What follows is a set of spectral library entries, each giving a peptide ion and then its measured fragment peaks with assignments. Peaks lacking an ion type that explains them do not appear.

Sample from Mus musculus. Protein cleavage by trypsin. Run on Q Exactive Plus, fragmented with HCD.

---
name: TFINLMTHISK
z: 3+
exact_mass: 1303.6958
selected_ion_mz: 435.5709
mzs: [104.053,110.071,120.081,129.102,130.086,147.112,183.113,200.139,201.122,221.128,223.154,228.134,233.164,234.144,239.113,249.123,251.148,261.157,341.216,347.228,352.196,370.153,439.226,463.249,483.237,484.285,585.336,716.372,829.462,925.483,926.469,943.501]
intensities: [56,125,406,157,114,163,78,221,50,1000,46,207,158,64,49,170,108,16,23,53,52,50,21,21,71,60,173,200,118,18,23,156]
annotation: ["imm M","imm H","imm F","y1-H2O","y1-NH3","y1","internal IS-H2O","internal IN-CO","internal IS","a2","internal HI-CO","internal IN","internal FI-CO","y2","internal TH","b2","internal HI","internal FI","internal INL","y3","internal THI","internal MTH","internal THIS","y8-H2O 2+","internal LMTH","y4","y5","y6","y7","y8-H2O","y8-NH3","y8"]
How sure: 99%

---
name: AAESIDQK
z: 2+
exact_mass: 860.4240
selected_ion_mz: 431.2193
mzs: [60.045,84.045,84.081,86.097,101.072,102.056,115.087,129.102,130.087,143.082,147.113,243.136,257.161,258.145,275.172,390.200,503.282,590.313,701.353,719.358]
intensities: [60,326,284,1000,46,272,586,445,143,384,378,44,98,243,164,173,34,209,36,140]
annotation: ["imm S","imm E-H2O","imm K-NH3","imm L/I","imm Q","imm E","a2","y1-H2O","y1-NH3","b2","y1","y4-H2O 2+","y2-H2O","y2-NH3","y2","y3","y4","y5","y6-H2O","y6"]
How sure: 99%

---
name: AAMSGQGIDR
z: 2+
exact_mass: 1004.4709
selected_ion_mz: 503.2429
mzs: [84.045,86.097,101.071,104.053,115.087,143.082,175.119,273.124,290.144,460.251,645.331,714.362,715.338,732.364,863.394]
intensities: [227,492,75,1000,369,280,691,38,43,232,422,47,44,859,230]
annotation: ["imm Q-NH3","imm L/I","imm Q","imm M","a2","b2","y1","y2-NH3","y2","y4","y6","y7-H2O","y7-NH3","y7","y8"]
How sure: 99%

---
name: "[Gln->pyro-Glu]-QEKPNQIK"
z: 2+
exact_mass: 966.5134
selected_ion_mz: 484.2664
mzs: [70.066,84.045,84.081,86.097,101.071,101.108,102.055,129.103,130.087,147.113,242.186,260.197,340.162,371.229,388.257,453.244,466.237,502.297,580.271,582.326,599.352,691.307,708.328,821.400]
intensities: [201,88,583,281,57,27,51,1000,115,263,21,67,87,16,15,57,64,23,18,17,312,27,16,17]
annotation: ["imm P","a1","imm K-NH3","imm L/I","imm Q","imm K","imm E","y1-H2O","y1-NH3","y1","y2-H2O","y2","internal PNQ","y3-NH3","y3","internal PNQI","b4","y4","b5","y5-NH3","y5","b6-NH3","b6","b7"]
How sure: 98%

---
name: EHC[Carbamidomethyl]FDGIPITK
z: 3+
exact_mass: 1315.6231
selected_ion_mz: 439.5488
mzs: [102.055,110.071,120.081,129.102,130.086,133.042,143.118,147.113,171.113,173.056,183.149,187.144,197.128,211.144,215.139,229.652,230.150,231.133,248.160,249.099,267.109,268.163,280.110,294.181,298.097,308.107,312.191,361.244,409.129,423.132,427.139,458.297,556.192,671.220,718.261,728.244,746.253]
intensities: [100,304,559,457,134,23,116,376,33,21,471,27,29,265,29,271,190,20,812,149,195,23,33,63,29,22,165,197,153,25,198,1000,30,98,75,136,430]
annotation: ["a1","imm H","imm F","y1-H2O","y1-NH3","imm C(cam)","internal GI-CO","y1","internal GI","internal DG","internal IP-CO","internal IT-CO","internal IT-H2O","internal IP","internal IT","y4 2+","y2-H2O","y2-NH3","y2","b2-H2O","b2","internal GIP","internal C[Carbamidomethyl]F-CO","internal PIT-H2O","internal HC[Carbamidomethyl]","internal C[Carbamidomethyl]F","internal PIT","y3","b3-H2O","internal C[Carbamidomethyl]FD","b3","y4","b4-H2O","b5-H2O","a6","b6-H2O","b6"]
How sure: 99%